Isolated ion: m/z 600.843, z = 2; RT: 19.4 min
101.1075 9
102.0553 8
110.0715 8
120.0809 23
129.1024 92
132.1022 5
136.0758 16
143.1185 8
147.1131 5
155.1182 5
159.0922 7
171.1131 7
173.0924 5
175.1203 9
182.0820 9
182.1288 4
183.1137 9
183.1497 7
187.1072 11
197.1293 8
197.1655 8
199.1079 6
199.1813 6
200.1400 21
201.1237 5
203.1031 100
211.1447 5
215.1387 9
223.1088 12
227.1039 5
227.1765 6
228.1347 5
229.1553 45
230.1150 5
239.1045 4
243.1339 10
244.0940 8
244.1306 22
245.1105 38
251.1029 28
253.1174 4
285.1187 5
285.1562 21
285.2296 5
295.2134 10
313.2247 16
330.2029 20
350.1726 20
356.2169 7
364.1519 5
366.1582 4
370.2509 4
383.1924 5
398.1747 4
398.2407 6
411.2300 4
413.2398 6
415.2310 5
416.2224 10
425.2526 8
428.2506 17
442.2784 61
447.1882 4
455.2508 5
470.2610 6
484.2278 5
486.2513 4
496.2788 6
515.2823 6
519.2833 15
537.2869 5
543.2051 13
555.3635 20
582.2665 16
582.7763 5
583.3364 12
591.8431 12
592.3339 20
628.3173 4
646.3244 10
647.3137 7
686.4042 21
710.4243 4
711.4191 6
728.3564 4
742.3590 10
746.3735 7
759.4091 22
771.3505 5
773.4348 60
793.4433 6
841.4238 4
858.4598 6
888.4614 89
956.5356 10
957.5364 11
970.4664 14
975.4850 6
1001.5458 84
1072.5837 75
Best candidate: KAIDSMIPIGR, 0.99
Backbone bonds with an ion: 8 of 10
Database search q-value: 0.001
Precursor neutral mass: 1199.671 Da
Cleavage: one end was not made by the enzyme
Marked peaks: [(888.46, "y8"), (1001.55, "y9"), (1072.58, "y10"), (442.28, "y4"), (773.43, "y7"), (759.41, "b7"), (686.40, "y6"), (200.14, "b2"), (555.36, "y5"), (592.33, "p-NH3++"), (428.25, "b4"), (313.22, "b3"), (591.84, "p-H2O++"), (295.21, "b3-H2O"), (646.32, "b6"), (175.12, "y1"), (101.11, "a1"), (183.11, "b2-NH3"), (425.25, "y4-NH3"), (143.12, "int(IG-CO)"), (171.11, "int(IG)"), (183.15, "int(IP-CO)"), (515.28, "b5"), (211.14, "int(IP)"), (285.23, "a3"), (182.13, "b2-H2O"), (628.32, "b6-H2O")]

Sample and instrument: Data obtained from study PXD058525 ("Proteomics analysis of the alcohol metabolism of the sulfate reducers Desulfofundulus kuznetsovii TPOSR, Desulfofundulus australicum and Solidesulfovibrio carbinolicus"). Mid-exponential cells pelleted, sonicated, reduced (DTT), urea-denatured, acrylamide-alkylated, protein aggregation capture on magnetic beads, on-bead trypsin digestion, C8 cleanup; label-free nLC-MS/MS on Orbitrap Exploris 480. Recorded for this sample: organism: Desulfofundulus kuznetsovii; strain: TPOSR; material: cells; genotype: wild type; treatment: electron donor: lactate (control); dose: 20 mM; time: mid-exponential phase; setting: 55 °C. Digestion enzyme: trypsin. Instrument and fragmentation method: Orbitrap Exploris 480, HCD.